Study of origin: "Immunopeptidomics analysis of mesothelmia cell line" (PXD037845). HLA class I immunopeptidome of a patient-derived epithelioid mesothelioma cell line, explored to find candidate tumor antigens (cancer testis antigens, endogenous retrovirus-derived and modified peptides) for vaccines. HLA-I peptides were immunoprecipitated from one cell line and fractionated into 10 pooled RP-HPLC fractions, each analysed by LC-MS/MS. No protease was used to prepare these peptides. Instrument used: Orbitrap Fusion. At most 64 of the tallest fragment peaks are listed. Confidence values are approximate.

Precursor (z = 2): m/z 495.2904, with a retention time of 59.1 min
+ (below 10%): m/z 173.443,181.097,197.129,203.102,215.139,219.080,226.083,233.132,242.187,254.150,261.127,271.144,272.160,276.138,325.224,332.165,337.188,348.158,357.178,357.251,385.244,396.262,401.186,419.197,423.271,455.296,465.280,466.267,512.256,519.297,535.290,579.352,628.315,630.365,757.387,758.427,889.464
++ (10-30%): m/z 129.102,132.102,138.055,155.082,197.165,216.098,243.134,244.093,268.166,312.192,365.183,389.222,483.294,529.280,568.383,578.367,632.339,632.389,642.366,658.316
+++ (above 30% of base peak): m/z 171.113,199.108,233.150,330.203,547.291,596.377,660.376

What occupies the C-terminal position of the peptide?
L/I, that is, leucine or isoleucine.

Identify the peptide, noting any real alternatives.
KM[+15.9949]ISAIPTL (99%)

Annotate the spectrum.
660.376 -> b_6, 547.291 -> b_5, 330.203 -> y_3, 596.377 -> b_6-CH4SO, 233.150 -> y_2, 132.102 -> y_1, 483.294 -> b_5-CH4SO, 642.366 -> b_6-H2O, 529.280 -> b_5-H2O, 312.192 -> y_3-H2O, 389.222 -> b_3, 272.160 -> int(ISA), 276.138 -> b_2, 419.197 -> int(M[+15.9949]ISA), 385.244 -> int(ISAI), 215.139 -> y_2-H2O, 325.224 -> b_3-CH4SO, 254.150 -> int(ISA-H2O), 348.158 -> int(M[+15.9949]IS), 519.297 -> a_5

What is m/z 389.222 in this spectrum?
The ion at m/z 389.222 is b_3, corresponding to the first 3 residues (KMI), charge 1+.

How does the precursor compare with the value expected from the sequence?
The calculated value is m/z 495.2886, and the resulting error is +3.6 ppm.

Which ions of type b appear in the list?
b2, b3, b5 and b6.

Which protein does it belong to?
Mucin-16 (MUC16, Q8WXI7), residues 11190 to 11198.